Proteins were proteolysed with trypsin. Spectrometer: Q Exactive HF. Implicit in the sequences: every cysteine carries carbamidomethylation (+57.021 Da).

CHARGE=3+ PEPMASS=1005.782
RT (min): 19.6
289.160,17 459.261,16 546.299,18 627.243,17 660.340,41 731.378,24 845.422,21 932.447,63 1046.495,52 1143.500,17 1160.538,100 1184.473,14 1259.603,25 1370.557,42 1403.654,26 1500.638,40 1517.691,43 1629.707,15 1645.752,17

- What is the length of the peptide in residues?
  Residues: 29.

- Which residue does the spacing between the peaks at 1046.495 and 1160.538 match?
  The spacing of 114.043 matches asparagine (N), whose residue mass is 114.043.

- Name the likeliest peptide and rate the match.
  VANNDHSM(ox)GNQSVQNGSVNNSNANSGLNR
Posterior probability: 0.99

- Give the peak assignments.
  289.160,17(y2) 459.261,16(y4) 546.299,18(y5) 627.243,17(b12-H2O++) 660.340,41(y6) 731.378,24(y7) 845.422,21(y8) 932.447,63(y9) 1046.495,52(y10) 1143.500,17(y11-NH3) 1160.538,100(y11) 1184.473,14(b11) 1259.603,25(y12) 1370.557,42(b13) 1403.654,26(y14) 1500.638,40(?) 1517.691,43(y15) 1629.707,15(?) 1645.752,17(y16)

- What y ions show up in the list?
  y2, y4, y5, y6, y7, y8, y9, y10, y11, y12, y14, y15 and y16.

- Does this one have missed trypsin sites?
  The peptide contains none.

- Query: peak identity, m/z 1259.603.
  The ion observed at m/z 1259.603 is y12. It represents the last 12 residues (VNNSNANSGLNR), charge 1+.

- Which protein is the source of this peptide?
  Replication protein A C-terminal domain-containing protein (A0A7M6UM25), residues 164 to 192; number of other genes with the same peptide: 2.